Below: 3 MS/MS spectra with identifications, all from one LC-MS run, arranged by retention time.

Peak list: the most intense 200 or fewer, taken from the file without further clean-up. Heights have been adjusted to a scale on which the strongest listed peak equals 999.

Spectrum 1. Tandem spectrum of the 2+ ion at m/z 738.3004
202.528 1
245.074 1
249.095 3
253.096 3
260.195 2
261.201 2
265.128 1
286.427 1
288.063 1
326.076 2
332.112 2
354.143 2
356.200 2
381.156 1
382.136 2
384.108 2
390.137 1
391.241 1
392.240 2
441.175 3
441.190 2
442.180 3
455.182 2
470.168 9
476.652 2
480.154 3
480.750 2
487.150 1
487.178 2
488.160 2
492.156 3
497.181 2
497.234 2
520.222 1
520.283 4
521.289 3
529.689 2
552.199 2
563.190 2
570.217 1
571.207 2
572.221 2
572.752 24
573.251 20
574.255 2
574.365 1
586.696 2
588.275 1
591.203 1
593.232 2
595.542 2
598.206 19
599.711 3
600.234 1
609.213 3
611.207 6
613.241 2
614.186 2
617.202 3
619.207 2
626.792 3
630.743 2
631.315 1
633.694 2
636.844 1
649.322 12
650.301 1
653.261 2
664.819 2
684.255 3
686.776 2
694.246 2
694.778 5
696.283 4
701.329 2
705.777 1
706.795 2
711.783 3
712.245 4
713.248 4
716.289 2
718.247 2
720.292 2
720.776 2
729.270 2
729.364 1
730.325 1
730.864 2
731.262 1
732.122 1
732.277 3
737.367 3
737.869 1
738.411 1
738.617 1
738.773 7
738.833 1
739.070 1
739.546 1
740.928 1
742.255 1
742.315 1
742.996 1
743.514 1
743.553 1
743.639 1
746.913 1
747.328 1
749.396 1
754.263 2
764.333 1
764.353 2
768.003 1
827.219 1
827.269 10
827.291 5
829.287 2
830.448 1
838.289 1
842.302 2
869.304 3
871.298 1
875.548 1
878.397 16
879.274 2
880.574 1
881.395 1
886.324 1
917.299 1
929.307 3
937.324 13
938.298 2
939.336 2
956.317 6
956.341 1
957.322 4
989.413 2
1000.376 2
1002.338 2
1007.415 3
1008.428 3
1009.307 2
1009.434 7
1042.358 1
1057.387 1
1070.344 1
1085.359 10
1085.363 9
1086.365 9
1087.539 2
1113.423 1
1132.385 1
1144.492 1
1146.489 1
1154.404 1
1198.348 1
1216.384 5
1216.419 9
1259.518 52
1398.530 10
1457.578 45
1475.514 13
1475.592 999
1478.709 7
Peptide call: SEDHENDEEMIK
Confidence in the match: strong
Modifications: none | Error: -1.3 ppm | Source protein: Intermembrane lipid transfer protein VPS13 (VPS13, Q07878) | Protein's organism: Saccharomyces cerevisiae
Ion assignments:
1475.592	precursor
1259.518	y10
572.752	y9++
573.251	y9++ isotope
598.206	b5
878.397	y7
649.322	y5
1085.359	b9
827.269	b7
1216.419	b10
1086.365	b9 isotope
956.317	b8
694.778	y11++
712.245	b6
957.322	b8 isotope
520.283	y4
713.248	b6 isotope
684.255	a6
1007.415	y8
599.711	b10-H2O++
260.195	y2
764.353	y6
694.246	b6-H2O
938.298	b8-H2O
332.112	b3
989.413	y8-H2O
391.241	y3
631.315	y5-H2O
570.217	a5
1144.492	y9
747.328	y6-NH3

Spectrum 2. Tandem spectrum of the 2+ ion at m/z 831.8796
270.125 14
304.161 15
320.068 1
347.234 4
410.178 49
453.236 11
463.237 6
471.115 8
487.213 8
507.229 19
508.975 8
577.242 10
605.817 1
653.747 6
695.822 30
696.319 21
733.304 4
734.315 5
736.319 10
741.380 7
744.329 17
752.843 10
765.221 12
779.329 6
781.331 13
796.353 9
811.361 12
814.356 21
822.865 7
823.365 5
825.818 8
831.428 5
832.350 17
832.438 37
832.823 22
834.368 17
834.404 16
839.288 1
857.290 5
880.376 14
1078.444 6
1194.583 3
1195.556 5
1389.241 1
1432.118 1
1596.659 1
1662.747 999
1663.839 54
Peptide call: ASNHPYLFDNAEER
Confidence in the match: strong
Modifications: none | Error: +0.8 ppm | Source protein: Chromo domain-containing protein 1 (CHD1, P32657) | Protein's organism: Saccharomyces cerevisiae
Ion assignments:
1662.747	precursor
410.178	b4
695.822	y11++
696.319	y11++ isotope
507.229	b5
744.329	y12-NH3++
304.161	y2
880.376	y7
752.843	y12++
796.353	y13++
487.213	y4-NH3
822.865	precursor-H2O++
823.365	precursor-H2O++ isotope
733.304	y6

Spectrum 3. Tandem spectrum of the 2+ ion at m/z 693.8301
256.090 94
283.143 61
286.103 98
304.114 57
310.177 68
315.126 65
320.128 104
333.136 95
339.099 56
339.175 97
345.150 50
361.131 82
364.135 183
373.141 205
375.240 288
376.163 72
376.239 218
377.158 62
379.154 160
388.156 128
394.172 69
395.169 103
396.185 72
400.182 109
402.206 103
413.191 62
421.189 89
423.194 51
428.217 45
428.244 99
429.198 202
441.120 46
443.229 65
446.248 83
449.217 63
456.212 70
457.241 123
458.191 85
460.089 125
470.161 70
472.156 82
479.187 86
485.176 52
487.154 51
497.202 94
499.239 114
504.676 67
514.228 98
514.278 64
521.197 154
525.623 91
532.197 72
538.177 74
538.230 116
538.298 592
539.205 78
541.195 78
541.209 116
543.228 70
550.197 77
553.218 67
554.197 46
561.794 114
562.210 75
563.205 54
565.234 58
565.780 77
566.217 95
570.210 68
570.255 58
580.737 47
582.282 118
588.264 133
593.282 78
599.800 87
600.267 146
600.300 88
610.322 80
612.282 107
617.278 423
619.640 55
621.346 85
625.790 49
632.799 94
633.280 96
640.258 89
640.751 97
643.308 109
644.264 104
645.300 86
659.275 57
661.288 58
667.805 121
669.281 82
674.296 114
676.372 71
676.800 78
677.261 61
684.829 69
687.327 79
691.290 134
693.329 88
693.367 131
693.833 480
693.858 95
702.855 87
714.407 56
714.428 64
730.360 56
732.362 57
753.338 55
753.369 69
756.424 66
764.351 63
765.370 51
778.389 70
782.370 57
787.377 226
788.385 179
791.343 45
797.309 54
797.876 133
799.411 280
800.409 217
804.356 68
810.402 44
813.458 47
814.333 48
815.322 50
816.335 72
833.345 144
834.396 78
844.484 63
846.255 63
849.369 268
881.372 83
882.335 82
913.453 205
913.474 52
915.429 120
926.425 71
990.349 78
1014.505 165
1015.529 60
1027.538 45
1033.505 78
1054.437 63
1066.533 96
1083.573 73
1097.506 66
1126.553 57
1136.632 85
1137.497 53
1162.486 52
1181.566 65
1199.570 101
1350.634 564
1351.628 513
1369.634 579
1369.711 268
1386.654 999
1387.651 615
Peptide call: NSGNNLGIC(cam)FYK
Confidence in the match: strong
Modifications: carbamidomethylation on C9 | Error: +4.2 ppm | Source protein: Nucleoporin NUP170 (NUP170, P38181) | Protein's organism: Saccharomyces cerevisiae
Ion assignments:
617.278	y4
787.377	y6
373.141	b4
788.385	y6 isotope
1014.505	y8
600.267	b6
457.241	y3
499.239	y8-NH3++
640.258	b7-NH3
593.282	y10++
470.161	b5-NH3
684.829	precursor-H2O++
310.177	y2
730.360	y5
753.338	b8-NH3
345.150	a4

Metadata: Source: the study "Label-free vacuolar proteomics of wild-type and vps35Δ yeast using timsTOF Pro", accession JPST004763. Sample species: Saccharomyces cerevisiae. Isolated vacuoles digested with the iST kit; label-free DDA-PASEF on a timsTOF Pro; searched against UniProt yeast with PEAKS Studio X at 1% FDR. Protein digestion was performed with trypsin. Recorded on timsTOF Pro.